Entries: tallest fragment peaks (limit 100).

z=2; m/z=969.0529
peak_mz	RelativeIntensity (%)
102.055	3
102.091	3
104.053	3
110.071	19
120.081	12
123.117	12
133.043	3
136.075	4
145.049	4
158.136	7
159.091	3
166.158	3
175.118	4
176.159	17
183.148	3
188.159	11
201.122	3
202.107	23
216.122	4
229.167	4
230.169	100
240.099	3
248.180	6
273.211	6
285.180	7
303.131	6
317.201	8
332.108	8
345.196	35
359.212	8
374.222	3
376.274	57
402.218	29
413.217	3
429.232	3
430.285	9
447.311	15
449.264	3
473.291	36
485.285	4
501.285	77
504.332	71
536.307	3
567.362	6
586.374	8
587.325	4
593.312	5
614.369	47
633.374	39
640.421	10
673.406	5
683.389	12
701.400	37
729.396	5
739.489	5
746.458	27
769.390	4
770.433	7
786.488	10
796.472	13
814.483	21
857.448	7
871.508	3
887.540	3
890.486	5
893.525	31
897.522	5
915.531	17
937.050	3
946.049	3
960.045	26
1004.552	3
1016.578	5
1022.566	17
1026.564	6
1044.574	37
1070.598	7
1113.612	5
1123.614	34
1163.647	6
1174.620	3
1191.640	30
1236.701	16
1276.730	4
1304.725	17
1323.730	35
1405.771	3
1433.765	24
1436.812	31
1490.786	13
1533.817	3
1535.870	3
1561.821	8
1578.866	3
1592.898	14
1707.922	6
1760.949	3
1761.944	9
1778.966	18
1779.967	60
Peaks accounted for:
m/z 102.06: immonium E
m/z 120.08: immonium F
m/z 201.12: int LS
m/z 230.17: intact tag
m/z 317.20: a1
m/z 345.20: b1
m/z 374.22: a2
m/z 376.27: y1
m/z 402.22: b2
m/z 430.29: y2-NH3
m/z 447.31: y2
m/z 473.29: a3
m/z 501.29: b3
m/z 504.33: y3
m/z 586.37: a4
m/z 614.37: b4
m/z 633.37: y4
m/z 673.41: a5
m/z 683.39: b5-H2O
m/z 701.40: b5
m/z 746.46: y5
m/z 786.49: a6
m/z 796.47: b6-H2O
m/z 814.48: b6
m/z 887.54: a7
m/z 893.53: y6
m/z 897.52: b7-H2O
m/z 915.53: b7
m/z 960.05: precursor-H2O^2+
m/z 1004.55: y7-H2O
m/z 1016.58: a8
m/z 1022.57: y7
m/z 1026.56: b8-H2O
m/z 1044.57: b8
m/z 1123.61: y8
m/z 1163.65: a9
m/z 1191.64: b9
m/z 1236.70: y9
m/z 1276.73: a10
m/z 1304.73: b10
m/z 1323.73: y10
m/z 1405.77: a11
m/z 1433.77: b11
m/z 1436.81: y11
m/z 1490.79: b12
m/z 1535.87: y12
m/z 1561.82: b13
m/z 1592.90: y13
Ranked matches:
1. [+229.1629]-DGVLSLTEFLEGAK[+229.1629]: 99%
Modified residues: a TMT 6/10/11-plex tag on the N-terminus and a TMT 6/10/11-plex tag on K14
Error: -0.5 ppm
Share of listed intensity explained: 74%
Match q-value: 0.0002
Organism: Nematostella vectensis
Neutral mass: 1936.091 Da
Order not fixed by the main ion series: none

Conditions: Sample from Nematostella vectensis. Protease: trypsin. Spectra from Q Exactive.